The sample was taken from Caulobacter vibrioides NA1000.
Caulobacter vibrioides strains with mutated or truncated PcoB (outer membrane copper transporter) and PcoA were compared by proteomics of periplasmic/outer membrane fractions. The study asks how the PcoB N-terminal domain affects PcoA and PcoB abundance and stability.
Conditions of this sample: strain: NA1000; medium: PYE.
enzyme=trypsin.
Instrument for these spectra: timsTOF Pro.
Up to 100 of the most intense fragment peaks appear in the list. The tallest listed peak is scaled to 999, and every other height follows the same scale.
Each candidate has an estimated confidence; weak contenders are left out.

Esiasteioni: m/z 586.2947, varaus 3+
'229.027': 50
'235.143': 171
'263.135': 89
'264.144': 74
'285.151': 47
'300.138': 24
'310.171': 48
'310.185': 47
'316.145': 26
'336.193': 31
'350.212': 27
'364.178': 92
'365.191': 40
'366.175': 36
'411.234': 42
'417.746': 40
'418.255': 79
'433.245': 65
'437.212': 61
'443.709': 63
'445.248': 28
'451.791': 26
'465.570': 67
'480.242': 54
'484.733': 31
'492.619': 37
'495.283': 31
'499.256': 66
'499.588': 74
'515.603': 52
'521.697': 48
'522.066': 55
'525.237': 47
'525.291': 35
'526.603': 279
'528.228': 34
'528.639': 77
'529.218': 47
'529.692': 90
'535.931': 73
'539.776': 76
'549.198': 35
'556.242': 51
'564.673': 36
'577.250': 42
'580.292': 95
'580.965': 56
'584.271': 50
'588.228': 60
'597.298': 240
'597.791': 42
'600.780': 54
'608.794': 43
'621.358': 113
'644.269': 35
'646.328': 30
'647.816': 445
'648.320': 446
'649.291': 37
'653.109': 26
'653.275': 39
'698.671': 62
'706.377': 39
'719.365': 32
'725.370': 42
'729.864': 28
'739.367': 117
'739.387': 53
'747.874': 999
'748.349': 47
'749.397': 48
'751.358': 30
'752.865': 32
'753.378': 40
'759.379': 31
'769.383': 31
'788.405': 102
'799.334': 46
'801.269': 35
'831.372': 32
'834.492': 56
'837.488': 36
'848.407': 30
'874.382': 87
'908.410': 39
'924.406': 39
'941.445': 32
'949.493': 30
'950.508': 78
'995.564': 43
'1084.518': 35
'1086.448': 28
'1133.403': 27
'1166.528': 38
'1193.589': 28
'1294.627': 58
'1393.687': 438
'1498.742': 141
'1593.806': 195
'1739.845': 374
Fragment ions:
ion	m/z
y2+ +YK	310.171
y5+ +PLT	621.358
y7+ +GR	834.492
y7++	417.746
y8+ +D	949.493
y9++ +E	539.776
y10+ +D	1193.589
y10++	597.298
y11+ +T	1294.627
y11++	647.816
y12+ +V	1393.687
y13++ +T	747.874
y14+ +V	1593.806
b2+ +YV	263.135
y13-NH3++	739.367
y14-H2O++	788.405
b4-H2O+	445.248
a2+	235.143
a3+	336.193
precursor-H2O+++	580.292
y11++ iso1	648.320
Suggested sequence: YVTVTDEDGRPLTYK
Match probability: 99%
Mods: none
Error: -3.2 ppm
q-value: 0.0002
Protein match: Uncharacterized protein (CCNA_01520, A0A0H3C9L7)
Position in protein: 102-116
Species: Caulobacter vibrioides
Neutral mass: 1755.862 Da
Peptide ends: one end was not made by the enzyme
Residues the ladder does not order: G9-R10, P11-T13, Y14-K15